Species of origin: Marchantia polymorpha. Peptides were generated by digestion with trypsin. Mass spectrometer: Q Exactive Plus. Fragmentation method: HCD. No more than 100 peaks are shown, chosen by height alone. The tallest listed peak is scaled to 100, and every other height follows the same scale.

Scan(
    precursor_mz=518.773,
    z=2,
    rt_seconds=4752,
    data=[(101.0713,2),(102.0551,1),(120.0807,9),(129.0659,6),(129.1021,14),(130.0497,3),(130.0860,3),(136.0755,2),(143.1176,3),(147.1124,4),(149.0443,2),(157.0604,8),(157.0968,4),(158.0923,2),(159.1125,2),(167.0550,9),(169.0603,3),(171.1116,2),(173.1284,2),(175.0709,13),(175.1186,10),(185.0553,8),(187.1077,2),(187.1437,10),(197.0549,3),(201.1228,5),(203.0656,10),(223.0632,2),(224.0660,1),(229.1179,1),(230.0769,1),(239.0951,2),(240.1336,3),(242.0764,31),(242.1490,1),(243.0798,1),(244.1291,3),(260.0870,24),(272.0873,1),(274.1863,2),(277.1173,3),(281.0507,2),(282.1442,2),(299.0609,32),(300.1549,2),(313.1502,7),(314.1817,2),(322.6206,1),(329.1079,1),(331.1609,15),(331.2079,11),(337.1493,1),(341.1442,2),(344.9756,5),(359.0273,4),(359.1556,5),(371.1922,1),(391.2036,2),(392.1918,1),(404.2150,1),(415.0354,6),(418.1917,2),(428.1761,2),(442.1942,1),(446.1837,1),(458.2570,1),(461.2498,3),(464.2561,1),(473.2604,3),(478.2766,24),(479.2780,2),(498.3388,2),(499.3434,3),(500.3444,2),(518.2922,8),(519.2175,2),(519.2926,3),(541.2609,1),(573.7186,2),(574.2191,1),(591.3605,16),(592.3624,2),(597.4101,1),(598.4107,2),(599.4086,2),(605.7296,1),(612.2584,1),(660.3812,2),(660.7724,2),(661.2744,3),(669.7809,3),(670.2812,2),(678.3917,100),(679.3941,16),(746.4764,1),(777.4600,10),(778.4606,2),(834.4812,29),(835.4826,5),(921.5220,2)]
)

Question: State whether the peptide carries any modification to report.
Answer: Yes. Reportable: deamidation on N1.

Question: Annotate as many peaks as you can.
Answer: 678.3917 y(6)+; 242.0764 b(3)-H2O+; 834.4812 y(8)+; 260.0870 b(3)+; 478.2766 y(4)+; 591.3605 y(5)+; 679.3941 y(6)+ 13C; 331.1609 a(4)+; 129.1021 int. GV-CO; 175.0709 a(2)+; 331.2079 y(3)+; 175.1186 y(1)+; 203.0656 b(2)+; 777.4600 y(7)+; 120.0807 imm F; 185.0553 b(2)-H2O+; 835.4826 y(8)+ 13C; 201.1228 int. SL; 359.1556 b(4)+; 157.0968 int. GV; 461.2498 y(4)-NH3+; 244.1291 int. SGV; 592.3624 y(5)+ 13C; 660.3812 y(6)-H2O+; 341.1442 b(4)-H2O+; 479.2780 y(4)+ 13C; 314.1817 y(3)-NH3+; 173.1284 int. SL-CO; 418.1917 a(5)+; 778.4606 y(7)+ 13C; 428.1761 b(5)-H2O+; 187.1077 int. VS; 274.1863 y(2)+; 158.0923 y(1)-NH3+; 159.1125 int. VS-CO; 243.0798 b(3)-H2O+ 13C; 541.2609 b(6)-H2O+; 446.1837 b(5)+

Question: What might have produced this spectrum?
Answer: N(deam)SGVSLFGVR [0.99]

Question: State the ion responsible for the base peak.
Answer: It is y(6)+ at m/z 678.3917: the last 6 residues (SLFGVR), charge 1+.

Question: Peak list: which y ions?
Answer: y1, y2, y3, y4, y5, y6, y7 and y8.